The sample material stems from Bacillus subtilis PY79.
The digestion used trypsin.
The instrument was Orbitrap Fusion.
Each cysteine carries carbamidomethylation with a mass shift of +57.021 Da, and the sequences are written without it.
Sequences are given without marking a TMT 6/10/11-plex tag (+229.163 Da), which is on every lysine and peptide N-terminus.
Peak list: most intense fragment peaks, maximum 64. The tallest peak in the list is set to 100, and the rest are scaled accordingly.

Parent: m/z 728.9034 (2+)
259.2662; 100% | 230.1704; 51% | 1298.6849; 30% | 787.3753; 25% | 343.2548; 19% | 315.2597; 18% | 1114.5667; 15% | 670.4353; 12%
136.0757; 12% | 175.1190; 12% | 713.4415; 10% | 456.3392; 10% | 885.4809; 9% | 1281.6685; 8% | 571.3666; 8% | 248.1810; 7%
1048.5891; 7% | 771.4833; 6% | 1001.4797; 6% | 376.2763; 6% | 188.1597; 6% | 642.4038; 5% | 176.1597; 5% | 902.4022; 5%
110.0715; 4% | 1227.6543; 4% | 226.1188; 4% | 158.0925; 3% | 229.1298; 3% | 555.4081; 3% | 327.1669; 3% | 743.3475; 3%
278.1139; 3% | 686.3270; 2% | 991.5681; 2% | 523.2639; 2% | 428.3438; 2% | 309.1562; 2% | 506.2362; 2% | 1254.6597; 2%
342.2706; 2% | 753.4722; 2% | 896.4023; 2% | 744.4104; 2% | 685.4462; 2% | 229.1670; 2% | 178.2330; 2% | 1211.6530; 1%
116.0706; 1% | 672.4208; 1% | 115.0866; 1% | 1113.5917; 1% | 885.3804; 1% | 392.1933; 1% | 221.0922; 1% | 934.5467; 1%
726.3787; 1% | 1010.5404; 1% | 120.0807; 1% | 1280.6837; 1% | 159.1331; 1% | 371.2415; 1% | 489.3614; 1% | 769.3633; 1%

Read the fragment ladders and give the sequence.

The precursor is at m/z 728.9034, its charge is 2+, and its neutral mass is 1455.792 Da.

y ladder, read from the C-terminal end, beginning with water plus a proton (19.018):
y1 175.1190: +156.1012 = R
y 523.2639: +348.1449 = an unread stretch
y 686.3270: +163.0631 = Y
y 787.3753: +101.0483 = T
y 902.4022: +115.0269 = D
y 1001.4797: +99.0775 = V
Difference between MH+ and the last y ion: 455.32 = maybe L/I + L/I, after taking off the terminal +229.16

b ions in order from the N-terminus, measured from a proton (1.007):
b1 343.2548: +342.2475 = L/I with the terminal +229.16
b2 456.3392: +113.0844 = L/I
b3 555.4081: +99.0689 = V
b4 670.4353: +115.0272 = D
b5 771.4833: +101.0480 = T
b6 934.5467: +163.0634 = Y
b7 991.5681: +57.0214 = G
b8 1048.5891: +57.0210 = G
b9 1211.6530: +163.0639 = Y
From the final b ion to the whole peptide (MH+ minus water): 227.14 = possibly A + R, or L/I + N, or Q + V

Across the two ladders, b 1211.6530 to the complement of y 175.1190: 71.03 = A

The peptide comes out as IIVDTYGGYAR, calculated mass 1455.792 Da. Note that the steps do not separate L from I.

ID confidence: almost certain, 99%
Explained peaks: imm(Y) 136.0757, y1-NH3 158.0925, y1 175.1190, y2-NH3 229.1298, whole tag 230.1704, int. YGG 278.1139, a1 315.2597, b1 343.2548, y3-NH3 392.1933, a2 428.3438, b2 456.3392, y5-NH3 506.2362, y5 523.2639, b3 555.4081, b4 670.4353, y6 686.3270, b5-H2O 753.4722, y7-H2O 769.3633, b5 771.4833, y7 787.3753, y8-NH3 885.3804, y8 902.4022, b6 934.5467, b7 991.5681, y9 1001.4797, b8 1048.5891, b9 1211.6530